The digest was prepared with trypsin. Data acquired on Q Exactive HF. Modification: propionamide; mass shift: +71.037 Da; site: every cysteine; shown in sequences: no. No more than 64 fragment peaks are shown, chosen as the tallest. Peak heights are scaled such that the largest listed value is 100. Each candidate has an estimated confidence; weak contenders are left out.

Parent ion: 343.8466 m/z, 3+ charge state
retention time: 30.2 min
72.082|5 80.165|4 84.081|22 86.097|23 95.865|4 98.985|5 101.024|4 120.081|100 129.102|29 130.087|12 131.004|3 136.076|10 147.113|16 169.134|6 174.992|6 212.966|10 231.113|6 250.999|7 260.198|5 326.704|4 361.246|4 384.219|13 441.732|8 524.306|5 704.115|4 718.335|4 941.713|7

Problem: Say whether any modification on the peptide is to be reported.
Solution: No.

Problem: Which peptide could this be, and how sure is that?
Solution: FDDKYTLK (near certain)

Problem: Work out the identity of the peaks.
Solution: 147.11 [y1], 260.20 [y2], 361.25 [y3], 524.31 [y4], 326.70 [y5 2+], 384.22 [y6 2+], 441.73 [y7 2+], 129.10 [y1-H2O], 130.09 [y1-NH3], 84.08 [imm. K-NH3], 86.10 [imm. L/I], 120.08 [imm. F], 136.08 [imm. Y]

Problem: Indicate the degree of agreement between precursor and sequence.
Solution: Theory gives m/z 343.8466; the error is then +0.1 ppm.

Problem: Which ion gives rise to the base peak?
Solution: m/z: 120.081 | Ion: imm. F | Description: the immonium ion of phenylalanine

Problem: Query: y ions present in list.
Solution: y1, y2, y3, y4, y5, y6 and y7.